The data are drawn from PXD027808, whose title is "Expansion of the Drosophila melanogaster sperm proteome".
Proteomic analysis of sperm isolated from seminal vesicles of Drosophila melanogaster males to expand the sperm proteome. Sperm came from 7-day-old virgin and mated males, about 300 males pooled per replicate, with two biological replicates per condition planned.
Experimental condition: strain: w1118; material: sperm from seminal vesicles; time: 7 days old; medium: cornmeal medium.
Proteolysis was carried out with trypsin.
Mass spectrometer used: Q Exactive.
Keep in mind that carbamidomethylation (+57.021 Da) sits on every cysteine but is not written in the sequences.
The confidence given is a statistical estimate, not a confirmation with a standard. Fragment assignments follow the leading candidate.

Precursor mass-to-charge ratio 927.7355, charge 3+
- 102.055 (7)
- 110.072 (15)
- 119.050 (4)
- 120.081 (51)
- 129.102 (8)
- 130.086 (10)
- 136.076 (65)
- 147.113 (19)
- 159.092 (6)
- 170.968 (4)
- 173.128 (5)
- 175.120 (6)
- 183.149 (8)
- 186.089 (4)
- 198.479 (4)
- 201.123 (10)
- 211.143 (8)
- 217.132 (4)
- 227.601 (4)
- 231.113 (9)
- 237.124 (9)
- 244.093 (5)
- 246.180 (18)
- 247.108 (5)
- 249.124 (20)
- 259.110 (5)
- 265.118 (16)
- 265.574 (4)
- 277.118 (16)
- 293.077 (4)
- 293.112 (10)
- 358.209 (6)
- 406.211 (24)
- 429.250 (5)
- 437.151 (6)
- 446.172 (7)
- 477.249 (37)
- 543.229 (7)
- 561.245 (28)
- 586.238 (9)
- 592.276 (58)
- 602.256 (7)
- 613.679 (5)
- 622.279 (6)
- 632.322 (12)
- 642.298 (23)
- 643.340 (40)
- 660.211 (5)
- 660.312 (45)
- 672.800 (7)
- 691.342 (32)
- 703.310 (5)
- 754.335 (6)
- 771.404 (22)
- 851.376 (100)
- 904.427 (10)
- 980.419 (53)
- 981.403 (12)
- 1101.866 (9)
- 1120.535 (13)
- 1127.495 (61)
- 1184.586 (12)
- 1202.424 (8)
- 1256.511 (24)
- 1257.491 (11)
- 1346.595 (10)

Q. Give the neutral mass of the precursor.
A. Computed: 2780.185 Da. Method: (m/z − 1.00728) × 3.

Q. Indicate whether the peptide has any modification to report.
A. No, none to report.

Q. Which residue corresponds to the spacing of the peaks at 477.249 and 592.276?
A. The interval measures 115.027 and matches aspartate (D), residue mass 115.027.

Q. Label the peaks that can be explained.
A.
147.113: y1 +K
246.180: y2 +V
406.211: y3 +C
477.249: y4 +A
592.276: y5 +D
691.342: y6 +V
851.376: y7 +C
980.419: y8 +E
1127.495: y9 +F
1256.511: y10 +E
277.118: b2 +EF
561.245: b4 +FH
660.312: b5 +V
904.427: b7 +PF
129.102: y1-H2O
130.086: y1-NH3
259.110: b2-H2O
543.229: b4-H2O
642.298: b5-H2O
622.279: b10-H2O^2+
672.800: b11-H2O^2+
754.335: b12-H2O^2+
102.055: a1
249.124: a2
632.322: a5
237.124: int. TY-CO
244.093: int. NE
247.108: int. TY-H2O
265.118: int. TY
293.112: int. YE
437.151: int. FEC
446.172: int. CVDA
602.256: int. PFNNE
110.072: imm. H
120.081: imm. F
136.076: imm. Y

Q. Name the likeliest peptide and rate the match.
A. EFFHVPFNNETYEFECVDACVK (99%)

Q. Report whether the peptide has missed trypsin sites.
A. It has none.

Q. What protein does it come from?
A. FI06006p (Dmel\CG31161, Q8IN01), residues 8 to 29; the same sequence is also encoded elsewhere (other genes: 1).

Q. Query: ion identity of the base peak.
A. m/z 851.376 corresponds to y7, i.e. the last 7 residues (CVDACVK), charge 1+.

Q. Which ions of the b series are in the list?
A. b2, b4, b5 and b7.